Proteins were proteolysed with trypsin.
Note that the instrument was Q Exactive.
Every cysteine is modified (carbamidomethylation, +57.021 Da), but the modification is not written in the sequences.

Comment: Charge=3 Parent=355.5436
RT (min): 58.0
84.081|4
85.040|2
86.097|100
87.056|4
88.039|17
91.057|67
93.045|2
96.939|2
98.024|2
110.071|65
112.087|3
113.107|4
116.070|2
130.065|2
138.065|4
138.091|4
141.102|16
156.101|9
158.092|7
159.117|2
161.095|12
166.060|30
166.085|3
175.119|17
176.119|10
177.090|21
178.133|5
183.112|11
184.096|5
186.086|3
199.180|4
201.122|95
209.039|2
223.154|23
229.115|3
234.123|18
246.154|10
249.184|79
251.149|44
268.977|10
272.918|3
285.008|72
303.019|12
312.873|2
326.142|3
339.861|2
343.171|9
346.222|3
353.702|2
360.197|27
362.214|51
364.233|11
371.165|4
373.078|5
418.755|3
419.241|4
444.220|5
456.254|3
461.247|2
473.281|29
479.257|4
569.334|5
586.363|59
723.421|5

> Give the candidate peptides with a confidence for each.
DLIHLINAR (99%)

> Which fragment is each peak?
86.10 (imm. L/I); 87.06 (imm. N); 88.04 (a1); 110.07 (imm. H); 112.09 (imm. R-NH3); 158.09 (y1-NH3); 175.12 (y1); 186.09 (internal NA); 201.12 (a2); 223.15 (internal IH-CO); 229.12 (b2); 246.15 (y2); 251.15 (internal IH); 343.17 (y3-NH3); 353.70 (y6-NH3 2+); 360.20 (y3); 362.21 (y6 2+); 364.23 (internal LIH); 418.76 (y7 2+); 456.25 (y4-NH3); 461.25 (b4-H2O); 473.28 (y4); 479.26 (b4); 569.33 (y5-NH3); 586.36 (y5); 723.42 (y6)

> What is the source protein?
Uncharacterized protein (NITMOv2_1432, A0A0K2GAE9), residues 13 to 21.

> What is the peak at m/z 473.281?
m/z 473.281 represents y4, namely the last 4 residues (INAR), charge 1+.